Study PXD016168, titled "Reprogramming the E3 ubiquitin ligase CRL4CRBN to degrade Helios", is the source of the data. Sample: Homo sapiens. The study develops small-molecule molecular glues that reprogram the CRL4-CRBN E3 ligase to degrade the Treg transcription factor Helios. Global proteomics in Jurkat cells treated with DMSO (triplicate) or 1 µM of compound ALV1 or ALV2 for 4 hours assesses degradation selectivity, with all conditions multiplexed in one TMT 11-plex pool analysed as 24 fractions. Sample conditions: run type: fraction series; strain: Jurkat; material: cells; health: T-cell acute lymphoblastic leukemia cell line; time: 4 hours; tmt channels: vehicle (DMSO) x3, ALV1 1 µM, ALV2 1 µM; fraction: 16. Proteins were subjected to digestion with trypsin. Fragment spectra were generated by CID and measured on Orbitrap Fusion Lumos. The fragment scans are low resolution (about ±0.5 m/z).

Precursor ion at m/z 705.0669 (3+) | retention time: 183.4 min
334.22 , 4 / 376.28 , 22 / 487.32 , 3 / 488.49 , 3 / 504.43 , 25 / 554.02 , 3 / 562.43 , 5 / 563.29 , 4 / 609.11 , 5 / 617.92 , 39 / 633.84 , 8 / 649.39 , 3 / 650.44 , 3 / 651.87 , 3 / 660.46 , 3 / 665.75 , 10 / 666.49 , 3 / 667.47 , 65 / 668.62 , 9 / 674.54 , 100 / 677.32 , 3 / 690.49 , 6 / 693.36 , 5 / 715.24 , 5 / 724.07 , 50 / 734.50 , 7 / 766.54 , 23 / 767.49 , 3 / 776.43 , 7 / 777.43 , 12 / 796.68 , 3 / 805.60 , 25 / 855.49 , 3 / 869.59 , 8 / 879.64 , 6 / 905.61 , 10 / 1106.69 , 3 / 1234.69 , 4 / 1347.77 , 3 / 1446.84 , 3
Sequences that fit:
  (tmt)-WFTIQSNQLVYQK(tmt): almost certain, 99%
Modified residues: a TMT 6/10/11-plex tag on the N-terminus and a TMT 6/10/11-plex tag on K13 | Mass error: +0.7 ppm | Intensity explained: 88% | Bond coverage: 8 of 12 | Protein: Arf-GAP with coiled-coil, ANK repeat and PH domain-containing protein 1 (ACAP1, Q15027) | Location: 287-299 | Species: Homo sapiens | Order not shown by the fragments: W1-I4, S6-N7
Fragment assignments: 334.22 y(3)++, 376.28 y(1), 487.32 y(2)-NH3, 504.43 y(2), 554.02 b(7)++, 609.11 b(8)-H2O++, 617.92 b(8)++, 649.39 y(3)-H2O, 650.44 y(3)-NH3, 665.75 b(9)-H2O++, 667.47 y(3), 668.62 y(3) M+1, 674.54 b(9)++, 724.07 b(10)++, 766.54 y(4), 767.49 y(4) M+1, 777.43 b(4), 796.68 b(11)-H2O++, 805.60 b(11)++, 869.59 b(12)++, 879.64 y(5), 905.61 b(5), 1106.69 b(7), 1234.69 b(8), 1347.77 b(9), 1446.84 b(10)